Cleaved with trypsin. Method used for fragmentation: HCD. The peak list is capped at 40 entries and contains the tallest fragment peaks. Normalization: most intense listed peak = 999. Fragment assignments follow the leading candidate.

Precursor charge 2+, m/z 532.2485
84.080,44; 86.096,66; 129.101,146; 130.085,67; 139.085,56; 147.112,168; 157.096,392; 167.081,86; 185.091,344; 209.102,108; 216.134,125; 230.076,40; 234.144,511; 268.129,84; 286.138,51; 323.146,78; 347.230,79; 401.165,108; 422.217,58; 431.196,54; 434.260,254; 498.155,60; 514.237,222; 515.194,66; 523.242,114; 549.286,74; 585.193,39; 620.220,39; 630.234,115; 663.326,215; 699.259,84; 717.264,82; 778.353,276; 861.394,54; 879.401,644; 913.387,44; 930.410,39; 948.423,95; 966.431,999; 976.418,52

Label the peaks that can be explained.
- 147.112: y1
- 234.144: y2
- 347.230: y3
- 434.260: y4
- 549.286: y5
- 663.326: y6
- 778.353: y7
- 879.401: y8
- 966.431: y9
- 185.091: b2
- 286.138: b3
- 401.165: b4
- 630.234: b6
- 717.264: b7
- 129.101: y1-H2O
- 130.085: y1-NH3
- 216.134: y2-H2O
- 861.394: y8-H2O
- 431.196: y8-H2O 2+
- 948.423: y9-H2O
- 167.081: b2-H2O
- 268.129: b3-H2O
- 699.259: b7-H2O
- 157.096: a2
- 523.242: precursor-H2O 2+
- 230.076: internal DN
- 84.080: K-NH3 immonium
- 86.096: L/I immonium

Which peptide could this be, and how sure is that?
PSTDNDSISK
Match confidence: firm

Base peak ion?
m/z: 966.431 | Ion: y9 | Description: the last 9 residues (STDNDSISK), charge 1+